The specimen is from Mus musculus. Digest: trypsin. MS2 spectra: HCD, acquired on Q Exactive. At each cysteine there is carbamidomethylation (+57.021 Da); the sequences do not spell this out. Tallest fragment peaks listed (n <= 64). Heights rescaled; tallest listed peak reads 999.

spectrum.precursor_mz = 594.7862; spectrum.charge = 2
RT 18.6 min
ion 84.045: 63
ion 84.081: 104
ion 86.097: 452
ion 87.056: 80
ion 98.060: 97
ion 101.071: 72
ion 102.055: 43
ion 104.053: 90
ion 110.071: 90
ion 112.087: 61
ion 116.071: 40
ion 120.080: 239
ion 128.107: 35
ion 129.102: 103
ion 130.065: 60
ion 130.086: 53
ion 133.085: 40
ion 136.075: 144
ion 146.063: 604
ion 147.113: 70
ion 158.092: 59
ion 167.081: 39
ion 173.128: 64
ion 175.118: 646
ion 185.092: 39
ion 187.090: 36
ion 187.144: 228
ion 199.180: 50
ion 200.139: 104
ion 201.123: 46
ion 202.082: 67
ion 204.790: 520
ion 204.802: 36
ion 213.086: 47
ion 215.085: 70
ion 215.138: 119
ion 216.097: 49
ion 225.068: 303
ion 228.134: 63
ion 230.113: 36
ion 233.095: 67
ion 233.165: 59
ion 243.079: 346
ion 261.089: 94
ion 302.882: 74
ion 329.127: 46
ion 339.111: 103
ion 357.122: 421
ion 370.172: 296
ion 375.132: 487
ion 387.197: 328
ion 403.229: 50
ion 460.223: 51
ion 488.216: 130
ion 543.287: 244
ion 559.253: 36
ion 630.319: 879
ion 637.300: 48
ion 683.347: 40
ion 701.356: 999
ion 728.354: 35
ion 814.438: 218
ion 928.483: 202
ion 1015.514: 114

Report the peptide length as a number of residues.
Residues: 11.

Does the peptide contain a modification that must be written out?
Yes, report acetylation on the N-terminus.

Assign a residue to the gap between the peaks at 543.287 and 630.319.
Observed 87.032, residue mass 87.032, matched to serine (S).

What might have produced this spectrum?
(ac)-MSNLASGVPDR
How sure: 0.90
Not ruled out: none close

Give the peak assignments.
86.097 imm(L/I)
87.056 imm(N)
104.053 imm(M)
112.087 imm(R-NH3)
146.063 a_1+
158.092 y_1-NH3+
175.118 y_1+
185.092 int(PD-CO)
200.139 int(NL-CO)
202.082 int(SN)
213.086 int(PD)
216.097 int(ASG)
228.134 int(NL)
233.095 a_2+
243.079 b_2-H2O+
261.089 b_2+
357.122 b_3-H2O+
370.172 y_3-NH3+
375.132 b_3+
387.197 y_3+
460.223 a_4+
488.216 b_4+
543.287 y_5+
559.253 b_5+
630.319 y_6+
683.347 y_7-H2O+
701.356 y_7+
814.438 y_8+
928.483 y_9+
1015.514 y_10+

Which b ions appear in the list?
b2, b3, b4 and b5.

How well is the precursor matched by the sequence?
The expected m/z is 594.7875, making the error -2.2 ppm.

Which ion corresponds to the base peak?
At m/z 701.356: y_7+, corresponding to the last 7 residues (ASGVPDR), charge 1+.

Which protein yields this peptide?
Ig kappa chain V-II region 2S1.3 (P01629), residues 56 to 66; it is shared, with other genes numbering 4.